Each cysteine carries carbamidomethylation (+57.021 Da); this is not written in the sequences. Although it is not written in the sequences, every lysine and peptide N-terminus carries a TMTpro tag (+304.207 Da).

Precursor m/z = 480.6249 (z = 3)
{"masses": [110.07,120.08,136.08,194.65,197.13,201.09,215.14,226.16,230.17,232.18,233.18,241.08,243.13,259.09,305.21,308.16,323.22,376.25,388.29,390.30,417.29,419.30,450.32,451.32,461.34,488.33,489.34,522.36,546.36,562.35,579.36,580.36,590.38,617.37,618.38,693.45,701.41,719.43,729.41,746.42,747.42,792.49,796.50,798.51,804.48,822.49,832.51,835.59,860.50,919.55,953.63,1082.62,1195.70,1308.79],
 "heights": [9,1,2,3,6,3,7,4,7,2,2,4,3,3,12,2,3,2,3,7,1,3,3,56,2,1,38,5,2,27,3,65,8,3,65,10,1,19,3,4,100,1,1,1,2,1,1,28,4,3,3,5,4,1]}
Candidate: LAEEIEK
Probability correct: 60%
Next best: LAEELEK - 35%
Annotation (first sequence):
201.09	internal AE
215.14	internal EI-CO
226.16	y1^2
241.08	internal EE-H2O
243.13	internal EI
259.09	internal EE
305.21	whole tag
390.30	a1
451.32	y1
461.34	a2
489.34	b2
562.35	y2-H2O
580.36	y2
590.38	a3
618.38	b3
693.45	y3
719.43	a4
729.41	b4-H2O
747.42	b4
804.48	y4-H2O
822.49	y4
832.51	a5
860.50	b5

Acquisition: In terms of species, the sample is from Rattus norvegicus. Peptides were produced with trypsin as the protease. Tandem mass spectra were obtained on Q Exactive HF.